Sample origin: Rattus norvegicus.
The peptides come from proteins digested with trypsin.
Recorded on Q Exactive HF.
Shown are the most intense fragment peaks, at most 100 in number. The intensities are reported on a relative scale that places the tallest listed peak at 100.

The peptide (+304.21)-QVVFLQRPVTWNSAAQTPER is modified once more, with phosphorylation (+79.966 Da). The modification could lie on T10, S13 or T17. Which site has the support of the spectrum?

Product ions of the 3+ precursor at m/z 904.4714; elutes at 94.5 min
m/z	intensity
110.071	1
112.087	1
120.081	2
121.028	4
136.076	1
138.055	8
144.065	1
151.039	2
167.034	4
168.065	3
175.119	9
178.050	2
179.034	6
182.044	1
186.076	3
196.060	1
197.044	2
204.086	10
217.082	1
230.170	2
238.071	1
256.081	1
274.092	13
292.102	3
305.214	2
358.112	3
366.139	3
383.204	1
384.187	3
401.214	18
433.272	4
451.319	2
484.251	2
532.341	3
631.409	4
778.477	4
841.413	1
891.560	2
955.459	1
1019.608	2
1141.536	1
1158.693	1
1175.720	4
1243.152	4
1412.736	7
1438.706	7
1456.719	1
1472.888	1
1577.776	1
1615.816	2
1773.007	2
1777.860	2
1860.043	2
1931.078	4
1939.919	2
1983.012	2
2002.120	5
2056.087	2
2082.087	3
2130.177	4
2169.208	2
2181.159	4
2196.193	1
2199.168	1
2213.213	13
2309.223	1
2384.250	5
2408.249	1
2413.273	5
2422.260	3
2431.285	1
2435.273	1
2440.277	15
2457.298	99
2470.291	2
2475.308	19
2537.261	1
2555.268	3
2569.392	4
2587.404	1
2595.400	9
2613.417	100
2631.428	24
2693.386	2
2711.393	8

(+304.21)-QVVFLQRPVTWNSAAQT(+79.97)PER, modified at T17. The observation of b_14 at 1931.078, b_15 at 2002.120 and b_16 at 2130.177 is consistent with T17 and inconsistent with S13. b_14 at 1931.078, b_15 at 2002.120 and b_16 at 2130.177 can be matched with the modification on T17, but not with it on T10.

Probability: 99%
Matched peaks: 175.12 y_1, 401.21 y_3, 433.27 b_1, 532.34 b_2, 631.41 b_3, 778.48 b_4, 891.56 b_5, 1175.72 b_7, 1472.89 b_10, 1773.01 b_12, 1860.04 b_13, 1931.08 b_14, 2002.12 b_15, 2130.18 b_16, 2408.25 b_18, 383.20 y_3-H2O, 384.19 y_3-NH3, 484.25 y_4-H3PO4, 841.41 y_8-H3PO4, 955.46 y_9-H3PO4, 1141.54 y_10-H3PO4, 1438.71 y_13-H3PO4, 1983.01 y_17-H3PO4, 2082.09 y_18-H3PO4, 2181.16 y_19-H3PO4, 1158.69 b_7-NH3, 2213.21 b_17-H3PO4, 2711.39 precursor, 112.09 R-NH3 immonium, 120.08 F immonium, 305.21 cleaved tag